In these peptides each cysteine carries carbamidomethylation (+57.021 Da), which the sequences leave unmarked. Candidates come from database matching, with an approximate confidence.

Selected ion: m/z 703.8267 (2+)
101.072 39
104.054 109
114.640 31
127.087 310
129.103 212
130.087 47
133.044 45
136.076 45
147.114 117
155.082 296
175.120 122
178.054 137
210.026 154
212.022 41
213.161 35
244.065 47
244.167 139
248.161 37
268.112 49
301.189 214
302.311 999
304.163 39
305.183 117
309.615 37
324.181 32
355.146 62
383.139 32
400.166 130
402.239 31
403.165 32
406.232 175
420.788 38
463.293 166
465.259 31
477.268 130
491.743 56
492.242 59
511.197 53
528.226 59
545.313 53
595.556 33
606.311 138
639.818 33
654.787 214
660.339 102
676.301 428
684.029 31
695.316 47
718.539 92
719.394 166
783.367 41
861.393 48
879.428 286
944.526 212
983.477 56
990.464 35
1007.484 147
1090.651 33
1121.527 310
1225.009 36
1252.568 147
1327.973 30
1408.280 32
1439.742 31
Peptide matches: {"GPMNQCLEATGTK": "high"}
Monoisotopic mass: 1405.6330 Da; Error: +4.2 ppm; Matched intensity: 45%; Backbone bonds with an ion: 11 of 12; Protein match: Urokinase plasminogen activator surface receptor (PLAUR, Q05588); Neutral mass: 1405.639 Da; Order not shown by the fragments: G1-P2
Assigned peaks: 147.114 y1 | 248.161 y2 | 305.183 y3 | 406.232 y4 | 477.268 y5 | 606.311 y6 | 719.394 y7 | 879.428 y8 | 1007.484 y9 | 1121.527 y10 | 1252.568 y11 | 155.082 b2 | 400.166 b4 | 528.226 b5 | 129.103 y1-18 | 130.087 y1-17 | 990.464 y9-17 | 268.112 b3-18 | 383.139 b4-17 | 511.197 b5-17 | 127.087 a2 | 695.316 precursor-17^2+ | 403.165 internal-CLE | 101.072 Q immonium | 104.054 M immonium | 133.044 C(cam) immonium

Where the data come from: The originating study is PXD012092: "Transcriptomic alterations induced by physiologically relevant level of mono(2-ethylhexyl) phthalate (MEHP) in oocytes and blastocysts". The sample was taken from Bos taurus. Recorded for this sample: material: in vitro matured oocytes (pool of 200). enzyme=trypsin. Analysis was carried out on Q Exactive.